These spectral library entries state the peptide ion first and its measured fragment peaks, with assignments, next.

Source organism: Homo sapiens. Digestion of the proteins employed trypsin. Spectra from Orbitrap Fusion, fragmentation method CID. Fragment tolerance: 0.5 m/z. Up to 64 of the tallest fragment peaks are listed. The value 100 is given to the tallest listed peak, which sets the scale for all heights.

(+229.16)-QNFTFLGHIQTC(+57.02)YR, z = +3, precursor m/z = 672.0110
1. mz:650.70 ab:100
2. mz:587.89 ab:89 = b8++
3. mz:727.26 ab:81 = y5
4. mz:573.91 ab:78
5. mz:654.08 ab:71
6. mz:1037.77 ab:66
7. mz:840.37 ab:65 = y6
8. mz:644.56 ab:56 = b9++
9. mz:655.63 ab:41
10. mz:928.70 ab:37
11. mz:920.94 ab:37 = b13++
12. mz:867.64 ab:36
13. mz:618.06 ab:35
14. mz:599.20 ab:32 = y4
15. mz:639.14 ab:30
16. mz:640.44 ab:29
17. mz:489.25 ab:28 = y7++
18. mz:659.82 ab:28
19. mz:756.86 ab:28
20. mz:660.52 ab:27
21. mz:662.75 ab:26
22. mz:656.50 ab:26
23. mz:657.41 ab:25
24. mz:636.07 ab:25
25. mz:659.04 ab:23
26. mz:1034.53 ab:22 = y8
27. mz:665.91 ab:22
28. mz:579.05 ab:22
29. mz:607.81 ab:22
30. mz:661.65 ab:21
31. mz:720.22 ab:21
32. mz:800.35 ab:20
33. mz:708.46 ab:20 = b10++
34. mz:663.50 ab:20
35. mz:517.82 ab:19 = y8++
36. mz:652.36 ab:18
37. mz:688.17 ab:18
38. mz:702.35 ab:18 = b4-H2O
39. mz:641.95 ab:17
40. mz:980.64 ab:17
41. mz:550.20 ab:17
42. mz:929.76 ab:17
43. mz:728.30 ab:16 = y5 isotope
44. mz:841.45 ab:16 = y6 isotope
45. mz:884.03 ab:15
46. mz:619.35 ab:15 = b3
47. mz:351.65 ab:14
48. mz:376.29 ab:14
49. mz:930.64 ab:14
50. mz:505.11 ab:14
51. mz:797.68 ab:14
52. mz:521.60 ab:13
53. mz:630.53 ab:13
54. mz:648.44 ab:12
55. mz:583.09 ab:12
56. mz:553.27 ab:12
57. mz:626.40 ab:12
58. mz:628.95 ab:12
59. mz:582.13 ab:12
60. mz:710.23 ab:11 = y5-NH3
61. mz:801.43 ab:11
62. mz:600.19 ab:11 = y4 isotope
63. mz:709.32 ab:11
64. mz:863.95 ab:10
Match confidence: very high

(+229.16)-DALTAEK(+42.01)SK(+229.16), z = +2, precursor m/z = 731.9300
1. mz:700.25 ab:100
2. mz:723.11 ab:84 = parent-H2O++
3. mz:529.36 ab:58 = b3
4. mz:710.56 ab:58
5. mz:934.60 ab:57 = y6
6. mz:633.38 ab:43 = y3
7. mz:833.58 ab:42 = y5
8. mz:830.57 ab:40 = b6
9. mz:630.46 ab:40 = b4
10. mz:714.14 ab:36
11. mz:416.24 ab:34 = b2
12. mz:345.26 ab:31 = b1
13. mz:463.20 ab:31 = y2
14. mz:1118.80 ab:31 = y8
15. mz:762.43 ab:30 = y4
16. mz:701.39 ab:28
17. mz:709.72 ab:27
18. mz:1000.73 ab:26 = b7
19. mz:1305.86 ab:24
20. mz:1308.83 ab:23
21. mz:1047.67 ab:21 = y7
22. mz:376.20 ab:20 = y1
23. mz:1307.69 ab:20
24. mz:1304.78 ab:18
25. mz:1233.87 ab:16
26. mz:719.07 ab:15
27. mz:1087.58 ab:12 = b8
28. mz:691.87 ab:11
29. mz:704.93 ab:11
30. mz:1306.78 ab:11
31. mz:716.99 ab:11
32. mz:711.62 ab:10
33. mz:653.59 ab:10
34. mz:716.09 ab:10
35. mz:715.31 ab:9
36. mz:230.33 ab:8
37. mz:612.25 ab:8 = b4-H2O
38. mz:652.33 ab:8
39. mz:786.56 ab:8
40. mz:678.25 ab:7
41. mz:696.40 ab:7
42. mz:501.32 ab:7 = a3
43. mz:586.28 ab:7
44. mz:654.34 ab:7
45. mz:683.43 ab:6 = b5-H2O
46. mz:388.28 ab:6 = a2
47. mz:847.41 ab:6
48. mz:707.07 ab:6
49. mz:1105.39 ab:6
50. mz:695.33 ab:6
51. mz:664.72 ab:6
52. mz:602.38 ab:6 = a4
53. mz:655.04 ab:6
54. mz:744.45 ab:6 = y4-H2O
55. mz:682.66 ab:5
56. mz:702.26 ab:5
57. mz:749.15 ab:5
58. mz:708.89 ab:5
59. mz:619.42 ab:5
60. mz:804.10 ab:5
61. mz:721.25 ab:5
62. mz:617.15 ab:5
63. mz:697.90 ab:5
64. mz:1290.81 ab:5
Match confidence: very high